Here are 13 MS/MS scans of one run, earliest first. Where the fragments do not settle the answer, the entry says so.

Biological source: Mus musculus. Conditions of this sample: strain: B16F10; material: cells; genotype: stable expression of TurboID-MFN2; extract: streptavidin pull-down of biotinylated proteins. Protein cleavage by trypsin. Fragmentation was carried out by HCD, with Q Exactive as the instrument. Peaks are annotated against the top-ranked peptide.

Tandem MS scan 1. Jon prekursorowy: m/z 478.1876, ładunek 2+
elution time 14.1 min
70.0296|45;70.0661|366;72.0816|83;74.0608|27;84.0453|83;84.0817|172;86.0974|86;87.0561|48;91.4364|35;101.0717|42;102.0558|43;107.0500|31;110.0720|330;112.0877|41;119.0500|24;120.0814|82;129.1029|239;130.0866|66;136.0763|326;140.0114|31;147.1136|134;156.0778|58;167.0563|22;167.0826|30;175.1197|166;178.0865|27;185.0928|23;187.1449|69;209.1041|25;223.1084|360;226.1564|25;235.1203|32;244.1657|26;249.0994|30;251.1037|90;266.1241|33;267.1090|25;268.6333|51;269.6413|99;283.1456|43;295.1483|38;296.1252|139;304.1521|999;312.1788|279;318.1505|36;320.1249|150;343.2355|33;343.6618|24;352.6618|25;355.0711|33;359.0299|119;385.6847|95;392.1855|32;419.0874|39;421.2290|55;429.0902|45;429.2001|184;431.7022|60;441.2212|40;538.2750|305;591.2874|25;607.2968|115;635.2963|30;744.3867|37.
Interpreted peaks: nothing assigned
Candidate: unknown

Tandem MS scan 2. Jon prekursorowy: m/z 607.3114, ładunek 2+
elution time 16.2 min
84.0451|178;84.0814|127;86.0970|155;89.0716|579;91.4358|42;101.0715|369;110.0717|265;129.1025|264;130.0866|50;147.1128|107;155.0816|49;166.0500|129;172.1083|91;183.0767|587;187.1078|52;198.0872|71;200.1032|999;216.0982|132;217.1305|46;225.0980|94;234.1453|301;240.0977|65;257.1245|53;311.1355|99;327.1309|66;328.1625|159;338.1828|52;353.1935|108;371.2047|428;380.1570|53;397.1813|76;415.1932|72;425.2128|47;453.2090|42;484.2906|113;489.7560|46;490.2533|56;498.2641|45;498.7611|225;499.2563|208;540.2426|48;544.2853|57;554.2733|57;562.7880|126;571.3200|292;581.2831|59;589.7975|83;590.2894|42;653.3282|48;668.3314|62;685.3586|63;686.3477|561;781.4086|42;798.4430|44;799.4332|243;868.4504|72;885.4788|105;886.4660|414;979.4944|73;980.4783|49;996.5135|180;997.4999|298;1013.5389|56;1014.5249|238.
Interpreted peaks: nothing assigned
Candidate: unknown
Several fragments fit a peptide of similar m/z: AQQSLNSIHSK, 2+, precursor 606.82. Ions: y1 147.1128, b2 200.1032, y2 234.1453, b3 328.1625, y3 371.2047, b4 415.1932, y4 484.2906, y5 571.3200, y6 685.3586, y7 798.4430, y8 885.4788, b9 979.4944, y9 1013.5389

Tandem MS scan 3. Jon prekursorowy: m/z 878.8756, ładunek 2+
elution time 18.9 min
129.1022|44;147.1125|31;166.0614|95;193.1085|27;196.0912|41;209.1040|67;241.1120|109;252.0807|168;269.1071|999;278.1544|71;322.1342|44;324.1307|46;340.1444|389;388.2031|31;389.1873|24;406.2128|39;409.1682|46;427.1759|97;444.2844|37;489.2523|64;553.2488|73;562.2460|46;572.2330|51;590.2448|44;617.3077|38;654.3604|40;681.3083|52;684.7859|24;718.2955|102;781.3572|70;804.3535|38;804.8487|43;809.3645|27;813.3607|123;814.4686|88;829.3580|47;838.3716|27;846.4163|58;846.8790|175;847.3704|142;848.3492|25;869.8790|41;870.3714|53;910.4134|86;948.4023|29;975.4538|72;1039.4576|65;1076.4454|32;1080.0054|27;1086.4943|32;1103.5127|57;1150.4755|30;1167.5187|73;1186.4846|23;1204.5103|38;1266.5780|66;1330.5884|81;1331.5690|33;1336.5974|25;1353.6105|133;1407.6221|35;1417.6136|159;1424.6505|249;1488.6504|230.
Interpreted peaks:
  147.1125 y1 +K
  278.1544 y2 +M
  406.2128 y3 +Q
  553.2488 y4 +M(ox)
  681.3083 y5 +Q
  809.3645 y6 +Q
  910.4134 y7 +T
  1039.4576 y8 +E
  1167.5187 y9 +Q
  1330.5884 y10 +Y
  1417.6136 y11 +S
  1488.6504 y12 +A
  813.3607 y13^2 +H
  269.1071 b2 +MH
  340.1444 b3 +A
  427.1759 b4 +S
  590.2448 b5 +Y
  718.2955 b6 +Q
  1076.4454 b9 +ETQ
  1204.5103 b10 +Q
  129.1022 y1-H2O
  388.2031 y3-H2O
  389.1873 y3-NH3
  489.2523 y4-CH4SO
  617.3077 y5-CH4SO
  846.4163 y7-CH4SO
  975.4538 y8-CH4SO
  1103.5127 y9-CH4SO
  1266.5780 y10-CH4SO
  1353.6105 y11-CH4SO
  1424.6505 y12-CH4SO
  781.3572 y13-CH4SO^2
  804.3535 y13-H2O^2
  804.8487 y13-NH3^2
  322.1342 b3-H2O
  409.1682 b4-H2O
  572.2330 b5-H2O
  241.1120 a2
  562.2460 a5
  846.8790 prec-CH4SO^2
  869.8790 prec-H2O^2
  870.3714 prec-NH3^2
  209.1040 HA internal
Candidate: MHASYQETQQM(ox)QMK
Match confidence: 0.99

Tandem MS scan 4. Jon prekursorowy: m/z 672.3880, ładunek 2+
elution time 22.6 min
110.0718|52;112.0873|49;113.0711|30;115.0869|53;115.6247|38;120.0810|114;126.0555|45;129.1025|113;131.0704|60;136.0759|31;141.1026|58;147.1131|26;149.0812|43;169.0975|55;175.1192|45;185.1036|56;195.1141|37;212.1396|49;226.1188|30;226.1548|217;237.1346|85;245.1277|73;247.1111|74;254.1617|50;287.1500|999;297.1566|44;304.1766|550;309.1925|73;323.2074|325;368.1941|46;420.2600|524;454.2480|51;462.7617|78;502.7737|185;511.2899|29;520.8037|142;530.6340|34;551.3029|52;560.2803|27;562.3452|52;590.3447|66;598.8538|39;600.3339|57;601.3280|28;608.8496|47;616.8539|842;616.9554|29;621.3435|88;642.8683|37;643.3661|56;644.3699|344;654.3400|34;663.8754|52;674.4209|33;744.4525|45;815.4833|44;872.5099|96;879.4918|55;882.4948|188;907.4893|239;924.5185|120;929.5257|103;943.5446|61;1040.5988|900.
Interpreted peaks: nothing assigned
Candidate: unidentified

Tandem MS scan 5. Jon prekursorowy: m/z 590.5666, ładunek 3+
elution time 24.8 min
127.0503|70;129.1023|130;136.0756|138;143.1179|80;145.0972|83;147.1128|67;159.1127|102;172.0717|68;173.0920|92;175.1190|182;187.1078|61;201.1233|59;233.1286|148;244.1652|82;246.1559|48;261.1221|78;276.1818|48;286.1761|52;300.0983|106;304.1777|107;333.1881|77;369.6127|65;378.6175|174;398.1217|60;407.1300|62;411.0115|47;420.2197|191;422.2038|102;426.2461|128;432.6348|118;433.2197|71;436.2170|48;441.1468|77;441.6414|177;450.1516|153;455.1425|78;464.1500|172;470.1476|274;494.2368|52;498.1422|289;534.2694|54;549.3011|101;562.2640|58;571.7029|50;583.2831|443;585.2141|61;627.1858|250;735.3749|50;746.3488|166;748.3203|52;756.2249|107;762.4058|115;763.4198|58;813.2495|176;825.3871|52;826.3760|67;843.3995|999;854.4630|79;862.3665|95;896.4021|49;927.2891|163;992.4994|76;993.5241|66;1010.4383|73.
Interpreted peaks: nothing assigned
Candidate: no peptide assigned

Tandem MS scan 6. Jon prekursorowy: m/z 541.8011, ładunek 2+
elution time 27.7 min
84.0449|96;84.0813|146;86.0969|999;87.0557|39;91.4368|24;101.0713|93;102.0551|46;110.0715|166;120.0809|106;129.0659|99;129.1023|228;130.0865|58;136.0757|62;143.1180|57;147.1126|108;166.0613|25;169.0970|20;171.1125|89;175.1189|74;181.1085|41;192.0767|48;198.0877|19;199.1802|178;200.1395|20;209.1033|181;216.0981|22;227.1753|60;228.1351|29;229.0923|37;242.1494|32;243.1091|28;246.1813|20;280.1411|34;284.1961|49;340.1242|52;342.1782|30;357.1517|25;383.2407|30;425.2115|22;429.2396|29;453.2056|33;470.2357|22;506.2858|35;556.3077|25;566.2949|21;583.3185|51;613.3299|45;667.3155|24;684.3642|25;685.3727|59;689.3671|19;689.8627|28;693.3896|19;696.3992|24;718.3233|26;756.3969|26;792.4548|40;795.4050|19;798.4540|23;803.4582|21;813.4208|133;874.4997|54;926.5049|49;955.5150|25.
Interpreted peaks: nothing assigned
Candidate: unassigned

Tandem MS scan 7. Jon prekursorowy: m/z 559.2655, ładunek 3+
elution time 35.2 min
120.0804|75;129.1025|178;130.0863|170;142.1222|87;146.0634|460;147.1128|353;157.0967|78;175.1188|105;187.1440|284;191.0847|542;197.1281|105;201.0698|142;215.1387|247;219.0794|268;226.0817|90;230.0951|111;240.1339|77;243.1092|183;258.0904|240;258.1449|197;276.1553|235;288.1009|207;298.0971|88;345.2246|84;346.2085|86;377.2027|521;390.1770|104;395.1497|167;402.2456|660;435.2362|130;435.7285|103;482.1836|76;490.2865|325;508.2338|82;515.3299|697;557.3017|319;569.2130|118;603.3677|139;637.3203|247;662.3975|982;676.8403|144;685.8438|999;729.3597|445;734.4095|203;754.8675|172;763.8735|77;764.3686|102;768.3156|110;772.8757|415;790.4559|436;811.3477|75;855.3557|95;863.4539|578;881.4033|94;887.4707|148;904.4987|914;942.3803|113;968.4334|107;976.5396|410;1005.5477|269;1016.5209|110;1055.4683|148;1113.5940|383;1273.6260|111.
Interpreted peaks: nothing assigned
Candidate: no confident match
Several fragments fit a peptide of similar m/z: LTNQFLGGLR, 2+, precursor 559.82. Ions: y1 175.1188, b2 215.1387, y3 345.2246, y4 402.2456, y5 515.3299, y6 662.3975, y7 790.4559, y8 904.4987, y9 1005.5477

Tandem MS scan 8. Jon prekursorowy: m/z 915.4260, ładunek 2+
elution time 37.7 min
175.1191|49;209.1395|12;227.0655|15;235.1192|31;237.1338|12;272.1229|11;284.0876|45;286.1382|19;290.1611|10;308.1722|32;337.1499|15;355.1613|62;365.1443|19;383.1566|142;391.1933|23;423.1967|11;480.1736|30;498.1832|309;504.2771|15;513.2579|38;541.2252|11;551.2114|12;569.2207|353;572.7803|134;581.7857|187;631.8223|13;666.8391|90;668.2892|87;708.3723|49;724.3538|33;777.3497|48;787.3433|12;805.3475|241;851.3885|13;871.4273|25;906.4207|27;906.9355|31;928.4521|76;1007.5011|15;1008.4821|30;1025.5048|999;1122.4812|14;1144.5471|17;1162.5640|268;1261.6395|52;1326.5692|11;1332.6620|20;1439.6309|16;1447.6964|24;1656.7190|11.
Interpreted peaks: nothing assigned
Candidate: unknown

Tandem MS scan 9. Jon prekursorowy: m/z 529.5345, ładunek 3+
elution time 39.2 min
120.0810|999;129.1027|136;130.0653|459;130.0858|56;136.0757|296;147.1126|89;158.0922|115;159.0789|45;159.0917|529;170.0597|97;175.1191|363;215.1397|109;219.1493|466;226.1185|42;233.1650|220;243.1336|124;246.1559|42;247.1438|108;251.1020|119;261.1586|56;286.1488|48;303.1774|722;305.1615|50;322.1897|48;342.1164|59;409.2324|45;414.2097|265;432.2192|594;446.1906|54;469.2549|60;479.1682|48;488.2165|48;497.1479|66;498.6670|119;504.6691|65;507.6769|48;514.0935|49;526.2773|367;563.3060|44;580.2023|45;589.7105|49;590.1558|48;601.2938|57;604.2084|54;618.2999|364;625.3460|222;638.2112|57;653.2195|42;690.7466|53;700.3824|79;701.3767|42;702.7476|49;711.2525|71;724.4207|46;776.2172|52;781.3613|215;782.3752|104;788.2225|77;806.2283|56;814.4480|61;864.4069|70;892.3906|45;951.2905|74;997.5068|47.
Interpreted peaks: nothing assigned
Candidate: unassigned

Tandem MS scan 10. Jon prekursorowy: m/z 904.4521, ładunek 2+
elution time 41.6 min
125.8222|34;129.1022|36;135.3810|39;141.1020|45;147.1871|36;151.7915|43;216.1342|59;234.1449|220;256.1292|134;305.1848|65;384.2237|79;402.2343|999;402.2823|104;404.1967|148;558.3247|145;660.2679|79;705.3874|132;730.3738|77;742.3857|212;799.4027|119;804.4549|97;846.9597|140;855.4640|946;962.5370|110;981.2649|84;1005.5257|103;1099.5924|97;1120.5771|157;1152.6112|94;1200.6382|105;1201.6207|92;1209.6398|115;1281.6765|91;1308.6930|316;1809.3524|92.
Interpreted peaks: nothing assigned
Candidate: unassigned

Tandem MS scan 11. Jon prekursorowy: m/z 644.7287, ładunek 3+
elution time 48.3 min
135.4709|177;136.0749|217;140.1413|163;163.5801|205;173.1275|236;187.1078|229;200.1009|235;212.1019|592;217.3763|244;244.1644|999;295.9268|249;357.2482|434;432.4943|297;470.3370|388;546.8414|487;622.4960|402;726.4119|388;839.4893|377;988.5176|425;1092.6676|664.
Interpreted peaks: nothing assigned
Candidate: not identified

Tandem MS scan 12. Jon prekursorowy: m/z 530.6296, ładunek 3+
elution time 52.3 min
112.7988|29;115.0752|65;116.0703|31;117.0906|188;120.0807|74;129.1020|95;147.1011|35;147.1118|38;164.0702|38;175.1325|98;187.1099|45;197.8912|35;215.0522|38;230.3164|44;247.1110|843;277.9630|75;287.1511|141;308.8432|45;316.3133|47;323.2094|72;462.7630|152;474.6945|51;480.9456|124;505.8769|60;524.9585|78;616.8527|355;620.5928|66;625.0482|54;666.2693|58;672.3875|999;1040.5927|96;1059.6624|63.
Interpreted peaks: nothing assigned
Candidate: unknown

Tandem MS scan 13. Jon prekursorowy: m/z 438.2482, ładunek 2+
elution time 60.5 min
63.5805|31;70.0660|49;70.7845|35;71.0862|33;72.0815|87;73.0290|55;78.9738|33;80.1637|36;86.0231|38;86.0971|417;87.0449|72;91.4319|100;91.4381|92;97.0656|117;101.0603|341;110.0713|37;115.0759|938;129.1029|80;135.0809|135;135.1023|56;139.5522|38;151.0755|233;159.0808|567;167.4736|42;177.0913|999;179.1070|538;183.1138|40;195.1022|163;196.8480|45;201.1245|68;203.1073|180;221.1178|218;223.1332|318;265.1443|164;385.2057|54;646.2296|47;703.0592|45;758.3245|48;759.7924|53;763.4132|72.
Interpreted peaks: nothing assigned
Candidate: no confident match